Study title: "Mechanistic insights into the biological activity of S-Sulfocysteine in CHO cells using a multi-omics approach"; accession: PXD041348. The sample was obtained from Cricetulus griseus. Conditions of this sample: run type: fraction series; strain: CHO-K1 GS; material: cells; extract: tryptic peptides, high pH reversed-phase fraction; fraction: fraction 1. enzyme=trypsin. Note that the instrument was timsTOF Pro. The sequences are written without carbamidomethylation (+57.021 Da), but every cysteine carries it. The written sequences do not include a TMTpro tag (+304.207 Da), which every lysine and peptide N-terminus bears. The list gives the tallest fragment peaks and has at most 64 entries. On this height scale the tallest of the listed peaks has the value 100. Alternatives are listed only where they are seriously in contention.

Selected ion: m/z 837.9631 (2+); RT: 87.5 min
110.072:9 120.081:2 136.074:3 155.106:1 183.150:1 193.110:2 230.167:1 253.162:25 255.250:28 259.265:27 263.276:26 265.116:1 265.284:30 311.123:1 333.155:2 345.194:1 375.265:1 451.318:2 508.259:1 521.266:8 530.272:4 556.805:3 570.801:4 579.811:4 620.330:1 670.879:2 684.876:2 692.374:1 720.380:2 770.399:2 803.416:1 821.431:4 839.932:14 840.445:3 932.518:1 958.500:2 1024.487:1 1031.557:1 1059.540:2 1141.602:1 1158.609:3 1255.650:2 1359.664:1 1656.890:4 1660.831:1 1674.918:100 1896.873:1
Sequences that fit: {"DQEAFETVK": "90%"}
Intensity explained: 31%; Bond coverage: 2 of 8; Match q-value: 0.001; Organism: Cricetulus griseus; Order not shown by the fragments: D1-E6, T7-V8
Fragment ions:
m/z 451.318: y1
m/z 1024.487: b6
m/z 1674.918: parent
m/z 120.081: immonium F